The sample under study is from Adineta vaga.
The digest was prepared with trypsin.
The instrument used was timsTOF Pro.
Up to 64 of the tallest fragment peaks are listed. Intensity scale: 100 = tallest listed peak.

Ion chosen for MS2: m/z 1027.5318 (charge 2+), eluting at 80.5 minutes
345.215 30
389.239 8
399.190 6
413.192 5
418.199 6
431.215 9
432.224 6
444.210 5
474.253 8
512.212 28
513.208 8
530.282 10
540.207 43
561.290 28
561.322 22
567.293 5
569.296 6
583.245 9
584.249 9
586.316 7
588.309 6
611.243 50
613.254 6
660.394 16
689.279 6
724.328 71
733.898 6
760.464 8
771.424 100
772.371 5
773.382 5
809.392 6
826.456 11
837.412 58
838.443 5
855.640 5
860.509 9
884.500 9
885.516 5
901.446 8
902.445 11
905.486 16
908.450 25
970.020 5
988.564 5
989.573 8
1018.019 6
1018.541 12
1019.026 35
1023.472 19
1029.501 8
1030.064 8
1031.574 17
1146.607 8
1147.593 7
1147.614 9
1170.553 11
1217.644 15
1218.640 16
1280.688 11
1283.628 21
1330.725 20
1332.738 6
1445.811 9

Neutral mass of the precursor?
2053.049 Da [(m/z − 1.00728) × 2].

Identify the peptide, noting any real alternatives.
1. DATEHAVLADFIPISEPTK (confidence 0.99)

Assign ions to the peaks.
{"771.424": "y7", "724.328": "b7", "837.412": "b8", "1019.026": "prec-NH3^2", "345.215": "y3", "561.290": "y5", "908.450": "b9", "1283.628": "b12", "1330.725": "y12", "1023.472": "b10", "1031.574": "y9", "1218.640": "y11+i", "1217.644": "y11", "1170.553": "b11", "1147.614": "y10+i", "884.500": "y8", "474.253": "y4", "1146.607": "y10", "970.020": "y18^2"}
Further peaks fit a co-eluting peptide: LSTEVGWQYQTVVATLEK (2+), giving y3 389.239, b4 431.215, b5 530.282, y5 561.322, y6 660.394, b7 773.382, y8 860.509, b8 901.446, y9 988.564